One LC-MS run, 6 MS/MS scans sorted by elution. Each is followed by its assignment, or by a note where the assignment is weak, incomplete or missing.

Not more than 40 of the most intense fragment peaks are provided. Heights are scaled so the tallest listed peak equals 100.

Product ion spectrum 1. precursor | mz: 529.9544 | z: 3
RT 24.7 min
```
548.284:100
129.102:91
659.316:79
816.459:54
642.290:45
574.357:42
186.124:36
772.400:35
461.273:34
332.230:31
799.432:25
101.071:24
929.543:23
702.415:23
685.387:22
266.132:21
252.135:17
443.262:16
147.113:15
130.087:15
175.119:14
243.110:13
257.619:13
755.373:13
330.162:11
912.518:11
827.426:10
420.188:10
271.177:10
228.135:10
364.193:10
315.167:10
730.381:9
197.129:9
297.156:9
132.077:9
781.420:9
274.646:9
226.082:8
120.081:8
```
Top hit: KGTD(-h2o)FQLNQLEGKK (50%) / KGT(-h2o)DFQLNQLEGKK (35%)
Peak identities for the leading candidate:
* 147.113 = y1
* 332.230 = y3
* 461.273 = y4
* 574.357 = y5
* 702.415 = y6
* 816.459 = y7
* 929.543 = y8
* 730.381 = y13++
* 186.124 = b2
* 266.132 = b5++
* 659.316 = b6
* 330.162 = b6++
* 772.400 = b7
* 129.102 = y1-H2O
* 130.087 = y1-NH3
* 443.262 = y4-H2O
* 685.387 = y6-NH3
* 799.432 = y7-NH3
* 912.518 = y8-NH3
* 257.619 = b5-NH3++
* 642.290 = b6-NH3
* 755.373 = b7-NH3
* 228.135 = internal-LN
* 243.110 = internal-NQ
* 297.156 = internal-EGK-H2O
* 315.167 = internal-EGK
* 101.071 = imm Q
* 120.081 = imm F

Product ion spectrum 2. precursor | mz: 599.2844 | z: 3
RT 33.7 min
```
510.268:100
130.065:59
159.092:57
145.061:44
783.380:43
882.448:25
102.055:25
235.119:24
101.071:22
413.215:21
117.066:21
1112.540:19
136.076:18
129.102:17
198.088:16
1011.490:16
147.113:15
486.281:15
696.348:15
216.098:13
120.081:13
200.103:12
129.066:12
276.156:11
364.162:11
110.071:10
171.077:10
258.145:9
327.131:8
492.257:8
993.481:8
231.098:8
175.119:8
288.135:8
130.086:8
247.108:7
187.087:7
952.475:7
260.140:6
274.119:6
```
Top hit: SGAQAT(-h2o)WTEVSWPHEK (80%)
Peak identities:
* 147.113 = y1
* 276.156 = y2
* 413.215 = y3
* 510.268 = y4
* 696.348 = y5
* 783.380 = y6
* 882.448 = y7
* 1011.490 = y8
* 1112.540 = y9
* 145.061 = b2
* 216.098 = b3
* 129.102 = y1-H2O
* 130.086 = y1-NH3
* 258.145 = y2-H2O
* 492.257 = y4-H2O
* 993.481 = y8-H2O
* 198.088 = b3-H2O
* 327.131 = b4-NH3
* 117.066 = a2
* 129.066 = internal-GA
* 200.103 = internal-AQ
* 231.098 = internal-TE
* 235.119 = internal-PH
* 260.140 = internal-WT-CO
* 274.119 = internal-SW
* 288.135 = internal-WT
* 364.162 = internal-PHE
* 101.071 = imm Q
* 102.055 = imm E
* 110.071 = imm H
* 159.092 = imm W

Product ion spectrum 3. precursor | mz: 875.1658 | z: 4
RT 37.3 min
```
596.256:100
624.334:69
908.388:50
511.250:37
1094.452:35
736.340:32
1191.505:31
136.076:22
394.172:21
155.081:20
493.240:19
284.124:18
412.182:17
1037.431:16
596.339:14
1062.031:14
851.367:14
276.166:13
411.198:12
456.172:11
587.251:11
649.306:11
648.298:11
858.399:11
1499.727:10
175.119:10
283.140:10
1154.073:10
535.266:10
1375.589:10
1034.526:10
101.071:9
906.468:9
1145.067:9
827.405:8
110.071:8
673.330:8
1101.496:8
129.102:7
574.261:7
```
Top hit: AD(-h2o)DKVLPGQQYVYVLHANEPSPGEGDSNC(cam)VTR (45%) / ADD(-h2o)KVLPGQQYVYVLHANEPSPGEGDSNC(cam)VTR (45%)
Peak identities for the leading candidate:
* 175.119 = y1
* 276.166 = y2
* 535.266 = y4
* 649.306 = y5
* 736.340 = y6
* 851.367 = y7
* 908.388 = y8
* 1037.431 = y9
* 1094.452 = y10
* 1191.505 = y11
* 596.256 = y11++
* 1375.589 = y13
* 1101.496 = y20++
* 412.182 = b4
* 511.250 = b5
* 624.334 = b6
* 906.468 = b9
* 1034.526 = b10
* 1062.031 = b19++
* 1154.073 = b21++
* 587.251 = y11-H2O++
* 394.172 = b4-H2O
* 493.240 = b5-H2O
* 1145.067 = b21-H2O++
* 596.339 = a6
* 155.081 = internal-PG
* 283.140 = internal-PGQ
* 284.124 = internal-PGE
* 411.198 = internal-PGQQ
* 456.172 = internal-PGEGD
* 574.261 = internal-PGQQY
* 673.330 = internal-PGQQYV
* 101.071 = imm Q
* 110.071 = imm H
* 136.076 = imm Y

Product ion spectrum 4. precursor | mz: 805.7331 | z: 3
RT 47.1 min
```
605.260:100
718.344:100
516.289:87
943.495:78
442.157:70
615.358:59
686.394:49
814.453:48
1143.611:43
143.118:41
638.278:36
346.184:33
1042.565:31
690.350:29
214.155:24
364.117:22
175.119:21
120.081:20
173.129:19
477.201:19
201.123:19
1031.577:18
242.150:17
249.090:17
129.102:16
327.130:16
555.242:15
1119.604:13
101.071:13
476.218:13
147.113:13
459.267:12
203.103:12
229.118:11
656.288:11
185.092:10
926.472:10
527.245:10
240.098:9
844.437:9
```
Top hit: (cam)-IASM(ox)EIPNDDITVEQAVGLGNR (70%)
Peak identities:
* 175.119 = y1
* 346.184 = y3
* 459.267 = y4
* 516.289 = y5
* 615.358 = y6
* 686.394 = y7
* 814.453 = y8
* 943.495 = y9
* 1042.565 = y10
* 1143.611 = y11
* 242.150 = b2
* 476.218 = b4
* 605.260 = b5
* 718.344 = b6
* 926.472 = y9-NH3
* 143.118 = a1
* 214.155 = a2
* 690.350 = a6
* 173.129 = internal-TV-CO
* 201.123 = internal-TV
* 229.118 = internal-DI
* 327.130 = internal-PND
* 364.117 = internal-SM(ox)E
* 442.157 = internal-PNDD
* 477.201 = internal-SM(ox)EI
* 555.242 = internal-PNDDI
* 656.288 = internal-PNDDIT
* 101.071 = imm Q

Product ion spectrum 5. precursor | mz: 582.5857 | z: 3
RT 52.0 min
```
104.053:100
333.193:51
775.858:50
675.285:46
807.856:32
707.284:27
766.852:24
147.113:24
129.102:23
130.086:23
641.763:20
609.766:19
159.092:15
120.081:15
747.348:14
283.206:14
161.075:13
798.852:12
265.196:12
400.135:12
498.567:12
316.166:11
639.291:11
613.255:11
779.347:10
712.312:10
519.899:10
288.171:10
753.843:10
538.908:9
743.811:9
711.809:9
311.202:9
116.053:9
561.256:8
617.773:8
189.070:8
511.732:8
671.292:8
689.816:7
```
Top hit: MGPTELLIEM(ox)EDWK with a calcium ion in place of two protons (+37.947 Da); the site is not settled (40%)
Peak identities:
* 147.113 = y1
* 333.193 = y2
* 779.347 = y12++
* 519.899 = y12+++
* 807.856 = y13++
* 538.908 = y13+++
* 189.070 = b2
* 129.102 = y1-H2O
* 130.086 = y1-NH3
* 316.166 = y2-NH3
* 671.292 = y10-H2O++
* 747.348 = y12-CH4SO++
* 775.858 = y13-CH4SO++
* 798.852 = y13-H2O++
* 161.075 = a2
* 561.256 = precursor-CH4SO+++
* 104.053 = imm M
* 159.092 = imm W

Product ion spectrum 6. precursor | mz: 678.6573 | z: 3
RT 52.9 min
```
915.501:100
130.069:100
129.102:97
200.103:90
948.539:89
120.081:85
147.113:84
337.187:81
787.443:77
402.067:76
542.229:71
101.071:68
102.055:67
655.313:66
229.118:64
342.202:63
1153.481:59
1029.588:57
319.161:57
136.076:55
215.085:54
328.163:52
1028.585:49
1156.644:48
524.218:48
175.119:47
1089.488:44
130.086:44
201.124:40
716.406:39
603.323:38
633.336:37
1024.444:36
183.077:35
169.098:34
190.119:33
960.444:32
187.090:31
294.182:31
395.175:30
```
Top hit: (+26)-MGPTELLIEM(ox)EDWKGDK (85%)
Peak identities:
* 147.113 = y1
* 319.161 = y3
* 633.336 = y5
* 1024.444 = y8
* 1153.481 = y9
* 215.085 = b2
* 542.229 = b5
* 655.313 = b6
* 129.102 = y1-H2O
* 130.086 = y1-NH3
* 960.444 = y8-CH4SO
* 1089.488 = y9-CH4SO
* 395.175 = b4-H2O
* 524.218 = b5-H2O
* 130.069 = a1
* 187.090 = a2
* 102.055 = imm E

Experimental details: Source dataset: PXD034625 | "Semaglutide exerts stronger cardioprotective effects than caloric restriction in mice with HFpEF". Taxonomy: Mus musculus. Recorded for this sample: material: blood plasma. Digestion: trypsin. Fragmentation method: HCD.